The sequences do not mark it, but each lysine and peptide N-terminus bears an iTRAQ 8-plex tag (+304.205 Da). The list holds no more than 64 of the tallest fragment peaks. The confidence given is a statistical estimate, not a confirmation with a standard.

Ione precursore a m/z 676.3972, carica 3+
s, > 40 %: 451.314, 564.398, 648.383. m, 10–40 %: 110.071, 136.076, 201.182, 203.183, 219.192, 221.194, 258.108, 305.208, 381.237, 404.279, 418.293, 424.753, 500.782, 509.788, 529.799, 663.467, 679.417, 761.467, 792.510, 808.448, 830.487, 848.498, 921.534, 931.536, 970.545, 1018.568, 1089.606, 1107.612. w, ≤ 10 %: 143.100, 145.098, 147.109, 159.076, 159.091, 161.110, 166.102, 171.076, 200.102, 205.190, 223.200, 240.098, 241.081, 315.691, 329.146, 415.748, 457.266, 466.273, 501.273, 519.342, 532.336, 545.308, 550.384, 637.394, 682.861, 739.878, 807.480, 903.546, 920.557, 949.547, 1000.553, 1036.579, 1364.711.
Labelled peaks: 451.31 [y1 +K], 564.40 [y2 +I], 663.47 [y3 +V], 792.51 [y4 +E], 920.56 [y5 +Q], 418.29 [b1 +I], 519.34 [b2 +T], 648.38 [b3 +E], 761.47 [b4 +L], 848.50 [b5 +S], 949.55 [b6 +T], 1036.58 [b7 +S], 1107.61 [b8 +A], 1364.71 [b10 +QE], 903.55 [y5-NH3], 830.49 [b5-H2O], 931.54 [b6-H2O], 1018.57 [b7-H2O], 1089.61 [b8-H2O], 159.08 [internal SA], 200.10 [internal AQ], 240.10 [internal QE-H2O], 258.11 [internal QE], 329.15 [internal AQE], 305.21 [cleaved tag]
Putative peptide: ITELSTSAQEVIK (99%)
Modified residues: only the fixed ones; Calculated mass: 2026.1771 Da; Precursor error: -3.6 ppm; Bonds covered: 12 of 12; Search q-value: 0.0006; Protein: Apolipoprotein B (APOB, E1BNR0); Measured neutral mass: 2026.170 Da
Probably mixed in: VQFELHYQEVK/3 at m/z 676.71, with 532.34 [b2], 550.38 [y2], 807.48 [y4], 808.45 [b4], 921.53 [b5], 970.55 [y5]

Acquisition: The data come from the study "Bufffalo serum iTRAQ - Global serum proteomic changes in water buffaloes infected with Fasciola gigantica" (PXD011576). This sample is of Bos taurus origin. Protein digestion was performed with trypsin. Instrument: LTQ Orbitrap (fragmentation by HCD).